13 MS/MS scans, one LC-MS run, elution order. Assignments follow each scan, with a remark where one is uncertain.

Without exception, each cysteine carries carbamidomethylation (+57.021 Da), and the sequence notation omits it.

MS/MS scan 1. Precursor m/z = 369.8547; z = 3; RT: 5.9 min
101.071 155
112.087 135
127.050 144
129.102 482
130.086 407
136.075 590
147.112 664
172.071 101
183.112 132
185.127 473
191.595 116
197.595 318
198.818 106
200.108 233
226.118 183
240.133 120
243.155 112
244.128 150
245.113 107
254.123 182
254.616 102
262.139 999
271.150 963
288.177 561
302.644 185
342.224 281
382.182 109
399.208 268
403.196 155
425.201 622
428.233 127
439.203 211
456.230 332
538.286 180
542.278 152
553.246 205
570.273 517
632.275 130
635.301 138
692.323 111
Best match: RNQGNLYDK
Confidence in the match: confident
Alternative assignments: -
Modifications: none
Ions assigned:
101.071 155 imm Q
112.087 135 imm R-NH3
127.050 144 unknown
129.102 482 y1-H2O
130.086 407 y1-NH3
136.075 590 imm Y
147.112 664 y1
172.071 101 internal-GN
183.112 132 unknown
185.127 473 unknown
191.595 116 b3-NH3++
197.595 318 unknown
198.818 106 unknown
200.108 233 b3++
226.118 183 unknown
240.133 120 unknown
243.155 112 a2
244.128 150 y2-H2O
245.113 107 y2-NH3
254.123 182 b2-NH3
254.616 102 unknown
262.139 999 y2
271.150 963 b2
288.177 561 unknown
302.644 185 unknown
342.224 281 unknown
382.182 109 b3-NH3
399.208 268 b3
403.196 155 unknown
425.201 622 y3
428.233 127 a4
439.203 211 b4-NH3
456.230 332 b4
538.286 180 y4
542.278 152 a5
553.246 205 b5-NH3
570.273 517 b5
632.275 130 unknown
635.301 138 y5-NH3
692.323 111 y6-NH3

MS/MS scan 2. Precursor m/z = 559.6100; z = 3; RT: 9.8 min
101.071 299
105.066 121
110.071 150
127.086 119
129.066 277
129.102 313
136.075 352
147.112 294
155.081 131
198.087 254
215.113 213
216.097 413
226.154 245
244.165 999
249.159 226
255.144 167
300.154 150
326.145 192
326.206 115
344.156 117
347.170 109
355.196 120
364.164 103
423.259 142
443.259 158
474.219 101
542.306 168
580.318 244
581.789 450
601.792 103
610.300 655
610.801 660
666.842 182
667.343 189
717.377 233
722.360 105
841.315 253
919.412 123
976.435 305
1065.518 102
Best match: AGSQLGPGYQHHAQPK with an M+1 precursor
Confidence in the match: probable
Alternative assignments: -
Modifications: none
Ions assigned:
101.071 299 a2
105.066 121 unknown
110.071 150 imm H
127.086 119 internal-GP-CO
129.066 277 b2
129.102 313 y1-H2O
136.075 352 imm Y
147.112 294 y1
155.081 131 internal-GP
198.087 254 b3-H2O
215.113 213 unknown
216.097 413 b3
226.154 245 y2-H2O
244.165 999 y2
249.159 226 unknown
255.144 167 unknown
300.154 150 unknown
326.145 192 b4-H2O
326.206 115 unknown
344.156 117 b4
347.170 109 unknown
355.196 120 y3-NH3
364.164 103 unknown
423.259 142 unknown
443.259 158 y4
474.219 101 internal-QHHA
542.306 168 unknown
580.318 244 y5
581.789 450 y10++
601.792 103 y11-NH3++
610.300 655 y11++
610.801 660 y11++ isotope
666.842 182 y12++
667.343 189 y12++ isotope
717.377 233 y6
722.360 105 y13-NH3++
841.315 253 unknown
919.412 123 unknown
976.435 305 unknown
1065.518 102 y9

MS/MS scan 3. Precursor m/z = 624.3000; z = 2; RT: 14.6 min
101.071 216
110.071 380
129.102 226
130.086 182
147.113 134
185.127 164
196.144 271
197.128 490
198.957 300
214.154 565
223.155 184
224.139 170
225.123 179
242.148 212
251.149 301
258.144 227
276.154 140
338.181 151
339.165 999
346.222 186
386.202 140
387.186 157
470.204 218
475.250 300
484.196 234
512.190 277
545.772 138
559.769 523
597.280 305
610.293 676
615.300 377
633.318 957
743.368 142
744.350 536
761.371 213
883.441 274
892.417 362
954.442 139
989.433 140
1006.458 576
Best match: QLNMQGTAQEK
Confidence in the match: probable
Alternative assignments: -
Modifications: none
Ions assigned:
101.071 216 a1
110.071 380 unknown
129.102 226 y1-H2O
130.086 182 y1-NH3
147.113 134 y1
185.127 164 unknown
196.144 271 unknown
197.128 490 unknown
198.957 300 unknown
214.154 565 a2
223.155 184 unknown
224.139 170 b2-H2O
225.123 179 b2-NH3
242.148 212 b2
251.149 301 unknown
258.144 227 y2-H2O
276.154 140 y2
338.181 151 b3-H2O
339.165 999 b3-NH3
346.222 186 unknown
386.202 140 y3-H2O
387.186 157 y3-NH3
470.204 218 b4-NH3
475.250 300 y4
484.196 234 unknown
512.190 277 unknown
545.772 138 unknown
559.769 523 unknown
597.280 305 b5-H2O
610.293 676 unknown
615.300 377 unknown
633.318 957 y6
743.368 142 y7-H2O
744.350 536 y7-NH3
761.371 213 y7
883.441 274 unknown
892.417 362 y8
954.442 139 b9-H2O
989.433 140 y9-NH3
1006.458 576 y9

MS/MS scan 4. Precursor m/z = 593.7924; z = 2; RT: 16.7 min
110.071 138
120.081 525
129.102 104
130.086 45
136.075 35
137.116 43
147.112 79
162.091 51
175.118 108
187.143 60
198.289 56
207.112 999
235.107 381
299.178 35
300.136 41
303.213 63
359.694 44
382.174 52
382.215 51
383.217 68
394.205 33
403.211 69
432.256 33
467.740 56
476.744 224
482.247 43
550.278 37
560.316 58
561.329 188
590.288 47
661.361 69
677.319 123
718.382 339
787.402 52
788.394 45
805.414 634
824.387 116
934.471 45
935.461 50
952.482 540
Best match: SFFSGTQERK
Confidence in the match: confident
Alternative assignments: -
Modifications: none
Ions assigned:
110.071 138 unknown
120.081 525 imm F
129.102 104 y1-H2O
130.086 45 y1-NH3
136.075 35 unknown
137.116 43 unknown
147.112 79 y1
162.091 51 unknown
175.118 108 unknown
187.143 60 unknown
198.289 56 unknown
207.112 999 a2
235.107 381 b2
299.178 35 unknown
300.136 41 unknown
303.213 63 y2
359.694 44 y6++
382.174 52 b3
382.215 51 unknown
383.217 68 unknown
394.205 33 y7-H2O++
403.211 69 y7++
432.256 33 y3
467.740 56 y8-H2O++
476.744 224 y8++
482.247 43 unknown
550.278 37 y9++
560.316 58 y4
561.329 188 unknown
590.288 47 unknown
661.361 69 y5
677.319 123 unknown
718.382 339 y6
787.402 52 y7-H2O
788.394 45 y7-NH3
805.414 634 y7
824.387 116 unknown
934.471 45 y8-H2O
935.461 50 y8-NH3
952.482 540 y8

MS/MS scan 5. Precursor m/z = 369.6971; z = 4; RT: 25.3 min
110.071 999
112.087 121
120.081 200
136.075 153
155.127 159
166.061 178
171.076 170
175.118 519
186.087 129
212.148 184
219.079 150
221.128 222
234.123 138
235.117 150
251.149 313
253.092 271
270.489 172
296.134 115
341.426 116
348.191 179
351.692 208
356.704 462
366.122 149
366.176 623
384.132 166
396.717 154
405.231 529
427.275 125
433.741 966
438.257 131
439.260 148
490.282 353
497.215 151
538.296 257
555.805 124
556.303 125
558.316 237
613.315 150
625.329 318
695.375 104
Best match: LHDMLGPHMLRR
Confidence in the match: confident
Alternative assignments: -
Modifications: none
Ions assigned:
110.071 999 imm H
112.087 121 imm R-NH3
120.081 200 unknown
136.075 153 unknown
155.127 159 unknown
166.061 178 unknown
171.076 170 unknown
175.118 519 y1
186.087 129 unknown
212.148 184 unknown
219.079 150 unknown
221.128 222 unknown
234.123 138 unknown
235.117 150 internal-PH
251.149 313 b2
253.092 271 internal-HD
270.489 172 y6+++
296.134 115 unknown
341.426 116 y11++++
348.191 179 y5-NH3++
351.692 208 unknown
356.704 462 y5++
366.122 149 unknown
366.176 623 b3
384.132 166 internal-HDM
396.717 154 y6-NH3++
405.231 529 y6++
427.275 125 y3-NH3
433.741 966 y7++
438.257 131 unknown
439.260 148 unknown
490.282 353 y8++
497.215 151 b4
538.296 257 unknown
555.805 124 y9++
556.303 125 y9++ isotope
558.316 237 y4-NH3
613.315 150 y10++
625.329 318 unknown
695.375 104 y5-NH3

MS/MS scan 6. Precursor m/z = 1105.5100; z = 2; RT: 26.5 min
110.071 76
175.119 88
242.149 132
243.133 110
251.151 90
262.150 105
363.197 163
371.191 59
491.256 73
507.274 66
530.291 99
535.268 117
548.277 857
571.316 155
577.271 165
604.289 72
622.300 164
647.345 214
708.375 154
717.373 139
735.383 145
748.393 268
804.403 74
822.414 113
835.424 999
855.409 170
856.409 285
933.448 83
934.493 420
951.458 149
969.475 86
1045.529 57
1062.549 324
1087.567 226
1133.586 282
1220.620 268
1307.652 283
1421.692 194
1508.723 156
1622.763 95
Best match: GALETDN(deam)SNSSAQVSTVGQTSR
Confidence in the match: likely
Alternative assignments: GALETDNSNSSAQVSTVGQTSR with an M+1 precursor (unlikely)
A deamidated peptide is hard to tell from a heavier isotope of the unmodified one.
Ions assigned for the leading candidate:
110.071 76 unknown
175.119 88 y1
242.149 132 b3
243.133 110 internal-LE
251.151 90 unknown
262.150 105 y2
363.197 163 y3
371.191 59 b4
491.256 73 y4
507.274 66 unknown
530.291 99 unknown
535.268 117 unknown
548.277 857 y5
571.316 155 unknown
577.271 165 unknown
604.289 72 unknown
622.300 164 unknown
647.345 214 y6
708.375 154 unknown
717.373 139 unknown
735.383 145 unknown
748.393 268 y7
804.403 74 unknown
822.414 113 unknown
835.424 999 y8
855.409 170 unknown
856.409 285 unknown
933.448 83 unknown
934.493 420 y9
951.458 149 unknown
969.475 86 unknown
1045.529 57 y10-NH3
1062.549 324 y10
1087.567 226 unknown
1133.586 282 y11
1220.620 268 y12
1307.652 283 y13
1421.692 194 y14
1508.723 156 y15
1622.763 95 unknown

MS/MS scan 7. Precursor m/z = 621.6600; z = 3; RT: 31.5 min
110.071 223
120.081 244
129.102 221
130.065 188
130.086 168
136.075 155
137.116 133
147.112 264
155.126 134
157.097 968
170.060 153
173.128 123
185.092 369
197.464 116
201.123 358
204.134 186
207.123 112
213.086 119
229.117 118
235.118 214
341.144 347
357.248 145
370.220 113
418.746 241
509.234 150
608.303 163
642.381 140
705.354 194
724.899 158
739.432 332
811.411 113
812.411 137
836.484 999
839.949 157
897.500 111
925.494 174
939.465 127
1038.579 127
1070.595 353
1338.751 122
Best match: SPPDQ(deam)PAVPHPPPSTPIK
Confidence in the match: likely
Alternative assignments: SPPDQPAVPHPPPSTPIK with an M+1 precursor (unlikely)
A deamidated peptide is hard to tell from a heavier isotope of the unmodified one.
Ions assigned for the leading candidate:
110.071 223 imm H
120.081 244 unknown
129.102 221 y1-H2O
130.065 188 unknown
130.086 168 y1-NH3
136.075 155 unknown
137.116 133 unknown
147.112 264 y1
155.126 134 unknown
157.097 968 a2
170.060 153 unknown
173.128 123 unknown
185.092 369 b2
197.464 116 unknown
201.123 358 unknown
204.134 186 unknown
207.123 112 internal-PH-CO
213.086 119 internal-PD
229.117 118 unknown
235.118 214 internal-PH
341.144 347 unknown
357.248 145 y3
370.220 113 y7++
418.746 241 y8++
509.234 150 unknown
608.303 163 unknown
642.381 140 y6
705.354 194 unknown
724.899 158 y14-H2O++
739.432 332 y7
811.411 113 unknown
812.411 137 unknown
836.484 999 y8
839.949 157 unknown
897.500 111 unknown
925.494 174 unknown
939.465 127 unknown
1038.579 127 unknown
1070.595 353 y10
1338.751 122 unknown

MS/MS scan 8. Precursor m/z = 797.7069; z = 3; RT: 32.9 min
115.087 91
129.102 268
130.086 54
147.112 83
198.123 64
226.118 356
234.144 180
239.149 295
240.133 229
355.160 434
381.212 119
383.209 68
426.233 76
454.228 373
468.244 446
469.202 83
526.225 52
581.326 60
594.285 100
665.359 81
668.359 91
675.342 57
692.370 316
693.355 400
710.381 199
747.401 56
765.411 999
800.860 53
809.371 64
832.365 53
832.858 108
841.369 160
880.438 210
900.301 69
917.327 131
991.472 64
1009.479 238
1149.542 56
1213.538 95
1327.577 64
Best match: QKPQEVPQENGM(ox)EDPSISFSK
Confidence in the match: confident
Alternative assignments: -
Modifications: oxidation on M12
Ions assigned:
115.087 91 unknown
129.102 268 y1-H2O
130.086 54 y1-NH3
147.112 83 y1
198.123 64 internal-PQ-CO
226.118 356 internal-PQ
234.144 180 y2
239.149 295 b2-H2O
240.133 229 b2-NH3
355.160 434 internal-PQE
381.212 119 y3
383.209 68 y7++
426.233 76 unknown
454.228 373 internal-PQEV
468.244 446 y4
469.202 83 internal-PQEN
526.225 52 internal-PQENG
581.326 60 y5
594.285 100 b5-NH3
665.359 81 unknown
668.359 91 y6
675.342 57 unknown
692.370 316 b6-H2O
693.355 400 b6-NH3
710.381 199 b6
747.401 56 y7-H2O
765.411 999 y7
800.860 53 unknown
809.371 64 y15-CH4SO++
832.365 53 y15-H2O++
832.858 108 y15-NH3++
841.369 160 y15++
880.438 210 y8
900.301 69 unknown
917.327 131 unknown
991.472 64 y9-H2O
1009.479 238 y9
1149.542 56 y11-CH4SO
1213.538 95 y11
1327.577 64 y12

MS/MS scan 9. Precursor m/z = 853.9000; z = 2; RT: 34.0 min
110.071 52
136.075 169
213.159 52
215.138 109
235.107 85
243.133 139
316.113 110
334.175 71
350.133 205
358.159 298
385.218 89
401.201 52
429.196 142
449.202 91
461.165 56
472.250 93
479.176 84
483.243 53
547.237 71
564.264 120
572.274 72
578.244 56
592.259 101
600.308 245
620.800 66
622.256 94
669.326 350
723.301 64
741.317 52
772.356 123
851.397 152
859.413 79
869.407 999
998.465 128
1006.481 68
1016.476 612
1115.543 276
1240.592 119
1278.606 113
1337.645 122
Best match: LEDAYVFPGDGASHTK
Confidence in the match: confident
Alternative assignments: -
Modifications: none
Ions assigned:
110.071 52 imm H
136.075 169 imm Y
213.159 52 unknown
215.138 109 a2
235.107 85 internal-AY
243.133 139 b2
316.113 110 internal-EDA
334.175 71 internal-AYV
350.133 205 internal-DAY
358.159 298 b3
385.218 89 y3
401.201 52 a4
429.196 142 b4
449.202 91 internal-DAYV
461.165 56 unknown
472.250 93 y4
479.176 84 internal-EDAY
483.243 53 unknown
547.237 71 unknown
564.264 120 a5
572.274 72 unknown
578.244 56 unknown
592.259 101 b5
600.308 245 y6
620.800 66 unknown
622.256 94 unknown
669.326 350 unknown
723.301 64 unknown
741.317 52 unknown
772.356 123 y8
851.397 152 y9-H2O
859.413 79 unknown
869.407 999 y9
998.465 128 y10-H2O
1006.481 68 unknown
1016.476 612 y10
1115.543 276 y11
1240.592 119 unknown
1278.606 113 y12
1337.645 122 unknown
Likely also present: VLSAPPHFHFGQTNR (2+), giving b2 213.159, y7 859.413, y8 1006.481, y10 1240.592, y11 1337.645

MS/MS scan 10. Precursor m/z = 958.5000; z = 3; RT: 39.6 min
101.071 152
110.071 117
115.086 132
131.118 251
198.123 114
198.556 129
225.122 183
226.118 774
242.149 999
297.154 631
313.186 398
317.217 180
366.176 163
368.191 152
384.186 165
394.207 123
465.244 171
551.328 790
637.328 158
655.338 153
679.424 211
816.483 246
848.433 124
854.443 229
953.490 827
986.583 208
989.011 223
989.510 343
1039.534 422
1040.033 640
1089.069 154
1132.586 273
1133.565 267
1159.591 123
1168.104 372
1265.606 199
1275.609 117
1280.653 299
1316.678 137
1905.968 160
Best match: LQAPQASVTAPSEQTTEFGIHKPHLGK with an M+1 precursor
Confidence in the match: probable
Alternative assignments: -
Modifications: none
Ions assigned:
101.071 152 imm Q
110.071 117 imm H
115.086 132 unknown
131.118 251 unknown
198.123 114 internal-PQ-CO
198.556 129 unknown
225.122 183 b2-NH3
226.118 774 internal-PQ
242.149 999 b2
297.154 631 internal-QAP
313.186 398 b3
317.217 180 y3
366.176 163 unknown
368.191 152 internal-APQA
384.186 165 internal-PQAS
394.207 123 unknown
465.244 171 unknown
551.328 790 y5
637.328 158 unknown
655.338 153 unknown
679.424 211 y6
816.483 246 y7
848.433 124 unknown
854.443 229 unknown
953.490 827 y17++
986.583 208 y9
989.011 223 y18++
989.510 343 y18++ isotope
1039.534 422 y19++
1040.033 640 y19++ isotope
1089.069 154 y20++
1132.586 273 y21++
1133.565 267 unknown
1159.591 123 y22-NH3++
1168.104 372 y22++
1265.606 199 unknown
1275.609 117 unknown
1280.653 299 b13
1316.678 137 unknown
1905.968 160 y17

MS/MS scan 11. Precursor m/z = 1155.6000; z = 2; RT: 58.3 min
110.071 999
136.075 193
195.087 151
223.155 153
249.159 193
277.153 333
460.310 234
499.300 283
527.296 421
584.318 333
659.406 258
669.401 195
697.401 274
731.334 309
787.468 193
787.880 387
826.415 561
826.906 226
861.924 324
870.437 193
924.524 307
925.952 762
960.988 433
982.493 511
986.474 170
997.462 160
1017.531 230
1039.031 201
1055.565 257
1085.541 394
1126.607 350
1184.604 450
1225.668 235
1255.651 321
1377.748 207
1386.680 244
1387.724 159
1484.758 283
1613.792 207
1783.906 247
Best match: YLLHGLECVVAMHQAQLISK
Confidence in the match: confident
Alternative assignments: -
Modifications: only the fixed ones
Ions assigned:
110.071 999 imm H
136.075 193 imm Y
195.087 151 internal-HG
223.155 153 unknown
249.159 193 a2
277.153 333 b2
460.310 234 y4
499.300 283 a4
527.296 421 b4
584.318 333 b5
659.406 258 y6
669.401 195 a6
697.401 274 b6
731.334 309 unknown
787.468 193 y7
787.880 387 unknown
826.415 561 unknown
826.906 226 unknown
861.924 324 b15++
870.437 193 unknown
924.524 307 y8
925.952 762 b16++
960.988 433 y17++
982.493 511 b17++
986.474 170 b8
997.462 160 unknown
1017.531 230 y18++
1039.031 201 b18++
1055.565 257 y9
1085.541 394 b9
1126.607 350 y10
1184.604 450 b10
1225.668 235 y11
1255.651 321 b11
1377.748 207 unknown
1386.680 244 b12
1387.724 159 unknown
1484.758 283 y13
1613.792 207 y14
1783.906 247 y16

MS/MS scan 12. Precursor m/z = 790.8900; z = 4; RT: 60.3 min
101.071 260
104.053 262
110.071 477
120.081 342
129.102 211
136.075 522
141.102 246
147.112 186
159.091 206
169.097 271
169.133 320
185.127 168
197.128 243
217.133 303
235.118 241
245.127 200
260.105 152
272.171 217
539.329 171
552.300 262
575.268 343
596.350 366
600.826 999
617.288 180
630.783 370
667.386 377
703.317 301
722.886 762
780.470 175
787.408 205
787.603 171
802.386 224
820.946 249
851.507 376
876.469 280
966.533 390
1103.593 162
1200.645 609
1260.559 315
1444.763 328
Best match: PAYSFHVSADGQMQPVPFPHDALAGPGIPR with an M+1 precursor
Confidence in the match: probable
Alternative assignments: -
Modifications: none
Ions assigned:
101.071 260 imm Q
104.053 262 imm M
110.071 477 imm H
120.081 342 imm F
129.102 211 unknown
136.075 522 imm Y
141.102 246 a2
147.112 186 unknown
159.091 206 unknown
169.097 271 b2
169.133 320 internal-PV-CO
185.127 168 internal-AL
197.128 243 internal-PV
217.133 303 internal-PF-CO
235.118 241 internal-PH
245.127 200 internal-PF
260.105 152 internal-QM
272.171 217 y2
539.329 171 y5
552.300 262 y11++
575.268 343 unknown
596.350 366 y6
600.826 999 y12++
617.288 180 unknown
630.783 370 b12++
667.386 377 y7
703.317 301 b6
722.886 762 y14++
780.470 175 y8
787.408 205 unknown
787.603 171 unknown
802.386 224 b7
820.946 249 y16++
851.507 376 y9
876.469 280 y17-NH3++
966.533 390 y10
1103.593 162 y11
1200.645 609 y12
1260.559 315 b12
1444.763 328 y14

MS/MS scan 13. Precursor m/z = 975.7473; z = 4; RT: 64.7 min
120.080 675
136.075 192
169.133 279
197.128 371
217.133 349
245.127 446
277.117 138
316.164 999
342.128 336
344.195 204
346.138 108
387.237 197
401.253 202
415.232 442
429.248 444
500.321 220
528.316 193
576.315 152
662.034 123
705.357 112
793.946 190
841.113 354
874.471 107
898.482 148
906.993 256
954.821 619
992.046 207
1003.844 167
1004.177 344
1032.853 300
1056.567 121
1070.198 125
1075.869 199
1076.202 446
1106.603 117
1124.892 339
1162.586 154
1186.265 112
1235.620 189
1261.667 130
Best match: VPFALFESFPEDFYVEGLPEGVPFRRPSTFGIPR
Confidence in the match: probable
Alternative assignments: -
Modifications: none
Ions assigned:
120.080 675 imm F
136.075 192 imm Y
169.133 279 a2
197.128 371 b2
217.133 349 internal-PF-CO
245.127 446 internal-PF
277.117 138 internal-FE
316.164 999 internal-PFA
342.128 336 internal-PED
344.195 204 b3
346.138 108 unknown
387.237 197 a4
401.253 202 unknown
415.232 442 b4
429.248 444 internal-PFAL
500.321 220 a5
528.316 193 b5
576.315 152 internal-PFALF
662.034 123 unknown
705.357 112 internal-PFALFE
793.946 190 y14++
841.113 354 y22+++
874.471 107 y8
898.482 148 y16-NH3++
906.993 256 y16++
954.821 619 y25+++
992.046 207 y18++
1003.844 167 y26+++
1004.177 344 y26+++ isotope
1032.853 300 y27+++
1056.567 121 y19++
1070.198 125 unknown
1075.869 199 y28+++
1076.202 446 y28+++ isotope
1106.603 117 unknown
1124.892 339 y29+++
1162.586 154 y30+++
1186.265 112 y31+++
1235.620 189 unknown
1261.667 130 unknown

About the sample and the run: Biological source: Homo sapiens. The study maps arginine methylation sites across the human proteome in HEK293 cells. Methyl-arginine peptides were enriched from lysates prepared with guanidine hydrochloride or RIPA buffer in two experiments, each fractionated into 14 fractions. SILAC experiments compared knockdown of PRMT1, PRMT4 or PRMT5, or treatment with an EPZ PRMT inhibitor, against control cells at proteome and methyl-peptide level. Sample details: strain: HEK293; material: cells; extract: total proteome; method: SILAC labelling; fraction: 12. Enzyme: trypsin. Fragment ions were generated by HCD.